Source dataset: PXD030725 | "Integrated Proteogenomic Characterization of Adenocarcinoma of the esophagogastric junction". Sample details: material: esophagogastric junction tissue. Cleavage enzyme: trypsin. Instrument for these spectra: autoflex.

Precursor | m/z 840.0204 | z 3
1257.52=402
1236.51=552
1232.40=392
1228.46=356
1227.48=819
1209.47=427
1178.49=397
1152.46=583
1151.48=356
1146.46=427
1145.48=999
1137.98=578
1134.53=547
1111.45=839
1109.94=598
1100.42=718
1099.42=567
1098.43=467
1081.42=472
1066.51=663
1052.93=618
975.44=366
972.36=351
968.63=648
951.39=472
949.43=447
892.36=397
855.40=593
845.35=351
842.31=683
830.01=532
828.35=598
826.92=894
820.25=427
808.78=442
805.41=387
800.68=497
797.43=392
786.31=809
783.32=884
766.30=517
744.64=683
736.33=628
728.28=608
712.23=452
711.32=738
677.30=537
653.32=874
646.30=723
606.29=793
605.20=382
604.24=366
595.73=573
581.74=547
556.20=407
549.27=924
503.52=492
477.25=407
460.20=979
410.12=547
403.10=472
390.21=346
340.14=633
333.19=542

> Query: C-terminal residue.
K = lysine.

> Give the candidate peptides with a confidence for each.
DIANYNKEDDIEDTM[+15.9949]EESGWK
Confidence: 0.99

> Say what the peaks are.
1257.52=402 ?
1236.51=552 ?
1232.40=392 ?
1228.46=356 ?
1227.48=819 y10
1209.47=427 y10-H2O
1178.49=397 b10
1152.46=583 ?
1151.48=356 ?
1146.46=427 ?
1145.48=999 y19++
1137.98=578 ?
1134.53=547 ?
1111.45=839 ?
1109.94=598 ?
1100.42=718 y9 2nd isotope
1099.42=567 y9 isotope
1098.43=467 y9
1081.42=472 y9-NH3
1066.51=663 ?
1052.93=618 y17++
975.44=366 ?
972.36=351 ?
968.63=648 ?
951.39=472 ?
949.43=447 ?
892.36=397 b15++
855.40=593 ?
845.35=351 ?
842.31=683 ?
830.01=532 ?
828.35=598 ?
826.92=894 ?
820.25=427 ?
808.78=442 ?
805.41=387 ?
800.68=497 ?
797.43=392 ?
786.31=809 ?
783.32=884 ?
766.30=517 ?
744.64=683 ?
736.33=628 ?
728.28=608 ?
712.23=452 ?
711.32=738 ?
677.30=537 ?
653.32=874 ?
646.30=723 b11++
606.29=793 y5
605.20=382 ?
604.24=366 ?
595.73=573 ?
581.74=547 ?
556.20=407 ?
549.27=924 ?
503.52=492 ?
477.25=407 y4
460.20=979 ?
410.12=547 ?
403.10=472 ?
390.21=346 y3
340.14=633 ?
333.19=542 y2

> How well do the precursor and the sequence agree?
m/z (calc) = 840.0236; error = -3.8 ppm.

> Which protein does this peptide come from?
Transmembrane 9 superfamily member 4 (TM9SF4, Q92544), residues 308 to 328.

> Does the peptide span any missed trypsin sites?
1, C-terminal to K7.

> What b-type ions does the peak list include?
b10, b11 and b15.